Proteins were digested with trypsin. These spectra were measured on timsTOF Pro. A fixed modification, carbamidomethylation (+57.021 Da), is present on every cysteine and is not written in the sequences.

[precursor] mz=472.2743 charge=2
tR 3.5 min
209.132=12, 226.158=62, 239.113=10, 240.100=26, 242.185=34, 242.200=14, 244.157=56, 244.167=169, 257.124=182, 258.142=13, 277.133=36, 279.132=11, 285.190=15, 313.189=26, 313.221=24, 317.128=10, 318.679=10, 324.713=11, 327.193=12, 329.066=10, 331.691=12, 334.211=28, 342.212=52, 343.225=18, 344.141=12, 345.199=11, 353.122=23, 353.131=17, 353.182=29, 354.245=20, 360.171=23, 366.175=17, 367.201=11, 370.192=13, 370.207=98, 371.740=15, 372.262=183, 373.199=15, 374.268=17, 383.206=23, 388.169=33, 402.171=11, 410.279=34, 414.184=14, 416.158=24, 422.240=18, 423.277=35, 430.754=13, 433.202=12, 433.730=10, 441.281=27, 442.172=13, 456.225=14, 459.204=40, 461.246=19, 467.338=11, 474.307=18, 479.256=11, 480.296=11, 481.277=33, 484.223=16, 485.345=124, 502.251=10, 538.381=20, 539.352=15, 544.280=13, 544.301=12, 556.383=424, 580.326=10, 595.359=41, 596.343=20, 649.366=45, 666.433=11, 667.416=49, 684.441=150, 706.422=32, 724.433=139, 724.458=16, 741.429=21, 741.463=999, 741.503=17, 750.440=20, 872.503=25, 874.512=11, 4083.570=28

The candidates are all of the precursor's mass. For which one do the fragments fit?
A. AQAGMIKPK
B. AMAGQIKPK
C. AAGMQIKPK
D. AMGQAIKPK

Answer: D, AMGQAIKPK.

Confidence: almost certain
Labelled peaks:
226.16: y(2)-H2O
242.19: int IK
244.17: y(2)
257.12: int GQA
313.19: int QAI
317.13: int MGQ
334.21: y(6)-NH3²⁺
360.17: a(4)
370.21: int GQAI
372.26: y(3)
388.17: b(4)
410.28: int AIKP
441.28: int QAIK
442.17: b(5)-NH3
459.20: b(5)
467.34: y(4)-H2O
485.35: y(4)
539.35: y(5)-NH3
556.38: y(5)
667.42: y(6)-NH3
684.44: y(6)
724.43: y(7)-NH3
741.46: y(7)
872.50: y(8)